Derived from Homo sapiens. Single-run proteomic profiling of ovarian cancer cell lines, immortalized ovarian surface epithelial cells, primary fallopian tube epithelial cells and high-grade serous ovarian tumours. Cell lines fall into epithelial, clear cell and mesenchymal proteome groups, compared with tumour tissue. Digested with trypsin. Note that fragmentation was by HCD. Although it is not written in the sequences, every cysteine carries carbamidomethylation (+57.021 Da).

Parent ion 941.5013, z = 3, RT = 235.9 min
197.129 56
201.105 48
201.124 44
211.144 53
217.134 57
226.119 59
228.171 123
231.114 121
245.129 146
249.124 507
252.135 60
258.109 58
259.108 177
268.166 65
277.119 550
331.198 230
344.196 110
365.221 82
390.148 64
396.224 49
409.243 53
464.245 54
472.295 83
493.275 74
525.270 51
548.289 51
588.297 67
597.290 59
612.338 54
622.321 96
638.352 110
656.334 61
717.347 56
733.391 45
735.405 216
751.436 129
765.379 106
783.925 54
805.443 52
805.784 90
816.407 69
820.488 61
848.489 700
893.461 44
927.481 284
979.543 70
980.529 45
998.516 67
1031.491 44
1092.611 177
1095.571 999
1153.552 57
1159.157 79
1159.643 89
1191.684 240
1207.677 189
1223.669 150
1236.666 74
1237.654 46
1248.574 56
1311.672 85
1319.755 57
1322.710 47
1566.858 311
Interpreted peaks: y3 331.198 | y5 588.297 | y6 717.347 | y8 927.481 | y8++ 464.245 | y9 998.516 | y10 1095.571 | y10++ 548.289 | y11 1223.669 | y11++ 612.338 | y13++ 735.405 | y14 1566.858 | y14++ 783.925 | y21++ 1159.157 | y22++ 1207.677 | b2 277.119 | b2-H2O 259.108 | b3-H2O 390.148 | b22-NH3++ 1237.654 | a2 249.124 | internal IP 211.144 | internal PF-CO 217.134 | internal VK 228.171 | internal PF 245.129 | internal PPG 252.135 | internal QE 258.109 | internal PGL 268.166 | internal PFV 344.196 | internal PPGL 365.221 | internal PGLQ 396.224 | internal PFVK 472.295 | internal PPGLQ 493.275 | internal PGLQE 525.270 | internal PIEQE 597.290 | internal PPGLQE 622.321 | internal PGLQEL 638.352
Putative peptide: EFMPPGLQELIPFVKPAPIEQEPSK via the M+1 peak
Posterior probability: 0.90
Mods: none
Explained intensity: 66%
Bond coverage: 12 of 24
Source protein: Serine--tRNA ligase, cytoplasmic (SARS1, P49591)
Precursor neutral mass: 2821.482 Da (M+1 peak)
Residues whose order the peaks leave open: E1-F2, P5-I11, F13-V14, P18-I19, Q21-E22, P23-K25